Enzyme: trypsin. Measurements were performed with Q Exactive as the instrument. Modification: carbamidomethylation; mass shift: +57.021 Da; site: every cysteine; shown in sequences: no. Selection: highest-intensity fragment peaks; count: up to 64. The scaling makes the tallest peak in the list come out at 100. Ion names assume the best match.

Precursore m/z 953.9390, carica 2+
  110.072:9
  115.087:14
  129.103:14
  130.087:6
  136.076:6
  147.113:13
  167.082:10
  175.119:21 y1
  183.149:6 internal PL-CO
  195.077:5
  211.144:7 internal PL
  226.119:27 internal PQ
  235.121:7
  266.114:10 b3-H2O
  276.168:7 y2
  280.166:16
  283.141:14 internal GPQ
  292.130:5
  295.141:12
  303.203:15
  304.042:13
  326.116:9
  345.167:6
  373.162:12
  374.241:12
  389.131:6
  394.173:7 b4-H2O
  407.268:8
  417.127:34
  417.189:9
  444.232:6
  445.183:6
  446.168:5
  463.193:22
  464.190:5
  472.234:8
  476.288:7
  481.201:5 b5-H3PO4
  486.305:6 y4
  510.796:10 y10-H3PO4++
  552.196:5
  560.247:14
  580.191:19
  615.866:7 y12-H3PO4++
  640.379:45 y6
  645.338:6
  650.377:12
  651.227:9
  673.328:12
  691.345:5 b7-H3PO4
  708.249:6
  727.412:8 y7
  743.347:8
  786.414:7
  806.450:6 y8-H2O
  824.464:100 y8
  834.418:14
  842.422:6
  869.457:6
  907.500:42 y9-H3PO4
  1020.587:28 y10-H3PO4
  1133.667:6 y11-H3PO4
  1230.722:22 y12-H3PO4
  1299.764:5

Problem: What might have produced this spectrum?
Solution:
- EGPQS(+79.97)PLLT(+79.97)PSPGPLTR | high, 99%